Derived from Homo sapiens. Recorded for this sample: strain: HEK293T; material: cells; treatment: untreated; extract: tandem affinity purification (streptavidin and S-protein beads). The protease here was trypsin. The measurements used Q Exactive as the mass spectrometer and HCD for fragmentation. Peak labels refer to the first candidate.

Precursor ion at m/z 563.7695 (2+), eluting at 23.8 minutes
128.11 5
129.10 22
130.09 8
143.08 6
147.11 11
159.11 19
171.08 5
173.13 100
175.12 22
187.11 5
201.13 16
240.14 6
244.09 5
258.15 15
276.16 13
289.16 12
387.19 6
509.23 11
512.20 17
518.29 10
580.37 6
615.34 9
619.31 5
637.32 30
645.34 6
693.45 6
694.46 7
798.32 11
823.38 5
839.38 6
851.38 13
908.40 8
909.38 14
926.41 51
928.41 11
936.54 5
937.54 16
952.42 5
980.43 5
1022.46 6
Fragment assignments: 147.11: y1 +K, 276.16: y2 +E, 518.29: y4 +LE, 615.34: y5 +P, 839.38: y7 +SD(na), 926.41: y8 +S, 201.13: b2 +SI, 512.20: b5 +SSD(na), 851.38: b8 +PLE, 980.43: b9 +E, 129.10: y1-18, 130.09: y1-17, 258.15: y2-18, 387.19: y3-18, 908.40: y8-18, 909.38: y8-17, 173.13: a2, 823.38: a8
Top candidate: SISSDPLEEK plus a sodium ion in place of a proton (+21.982 Da), site not determined
How sure: good
Protein match: Structure-specific endonuclease subunit SLX4 (SLX4, Q8IY92); Measured neutral mass: 1125.524 Da